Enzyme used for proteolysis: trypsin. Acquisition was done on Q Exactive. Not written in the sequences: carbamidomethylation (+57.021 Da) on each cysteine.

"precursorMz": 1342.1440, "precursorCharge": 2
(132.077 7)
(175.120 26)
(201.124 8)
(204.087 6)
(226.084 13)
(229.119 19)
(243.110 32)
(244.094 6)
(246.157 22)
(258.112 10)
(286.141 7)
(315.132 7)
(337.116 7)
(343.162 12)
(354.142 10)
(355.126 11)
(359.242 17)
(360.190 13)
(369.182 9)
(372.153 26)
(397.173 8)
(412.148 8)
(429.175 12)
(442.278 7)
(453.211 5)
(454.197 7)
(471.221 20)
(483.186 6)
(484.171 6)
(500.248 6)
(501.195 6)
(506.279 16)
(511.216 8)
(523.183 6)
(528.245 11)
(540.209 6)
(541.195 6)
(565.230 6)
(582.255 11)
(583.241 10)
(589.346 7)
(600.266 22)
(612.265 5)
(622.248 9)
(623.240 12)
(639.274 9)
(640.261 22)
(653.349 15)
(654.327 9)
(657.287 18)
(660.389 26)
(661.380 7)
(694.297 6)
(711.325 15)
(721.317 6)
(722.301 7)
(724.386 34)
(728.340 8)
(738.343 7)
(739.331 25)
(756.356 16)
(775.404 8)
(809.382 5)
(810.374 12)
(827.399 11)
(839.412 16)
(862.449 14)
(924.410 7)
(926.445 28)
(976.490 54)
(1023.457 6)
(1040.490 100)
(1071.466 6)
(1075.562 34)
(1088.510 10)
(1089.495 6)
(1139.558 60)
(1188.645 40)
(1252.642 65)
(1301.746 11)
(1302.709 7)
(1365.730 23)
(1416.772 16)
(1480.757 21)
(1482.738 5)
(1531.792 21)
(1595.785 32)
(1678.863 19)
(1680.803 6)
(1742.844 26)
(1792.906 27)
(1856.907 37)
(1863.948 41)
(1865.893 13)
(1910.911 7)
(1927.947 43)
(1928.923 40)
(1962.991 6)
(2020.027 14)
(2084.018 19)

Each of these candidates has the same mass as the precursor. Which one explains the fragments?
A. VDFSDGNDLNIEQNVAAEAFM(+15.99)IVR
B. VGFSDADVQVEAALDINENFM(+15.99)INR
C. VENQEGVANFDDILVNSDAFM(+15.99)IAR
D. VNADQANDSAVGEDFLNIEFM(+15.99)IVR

Result: C, VENQEGVANFDDILVNSDAFM(+15.99)IAR. The b and y ions that match come to 1 for A, 1 for B, 26 for C and 2 for D.

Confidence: 0.99
Matched peaks: 175.120 is y1; 246.157 is y2; 359.242 is y3; 506.279 is y4; 653.349 is y5; 724.386 is y6; 839.412 is y7; 926.445 is y8; 1040.490 is y9; 1139.558 is y10; 1252.642 is y11; 1365.730 is y12; 1480.757 is y13; 1595.785 is y14; 1742.844 is y15; 1856.907 is y16; 1927.947 is y17; 2084.018 is y19; 229.119 is b2; 343.162 is b3; 471.221 is b4; 600.266 is b5; 657.287 is b6; 756.356 is b7; 827.399 is b8; 1088.510 is b10; 442.278 is y4-CH4SO; 589.346 is y5-CH4SO; 660.389 is y6-CH4SO; 862.449 is y8-CH4SO; 976.490 is y9-CH4SO; 1023.457 is y9-NH3; 1075.562 is y10-CH4SO; 1188.645 is y11-CH4SO; 1531.792 is y14-CH4SO; 1678.863 is y15-CH4SO; 1792.906 is y16-CH4SO; 1910.911 is y17-NH3; 1962.991 is y18-CH4SO; 2020.027 is y19-CH4SO; 453.211 is b4-H2O; 454.197 is b4-NH3; 582.255 is b5-H2O; 583.241 is b5-NH3; 639.274 is b6-H2O; 640.261 is b6-NH3; 738.343 is b7-H2O; 739.331 is b7-NH3; 809.382 is b8-H2O; 810.374 is b8-NH3; 924.410 is b9-NH3; 201.124 is a2; 226.084 is internal-EN-H2O; 243.110 is internal-NQ; 244.094 is internal-EN; 258.112 is internal-QE; 286.141 is internal-EGV; 315.132 is internal-QEG; 354.142 is internal-ENQ-H2O; 372.153 is internal-ENQ; 429.175 is internal-NQEG; 501.195 is internal-ENQE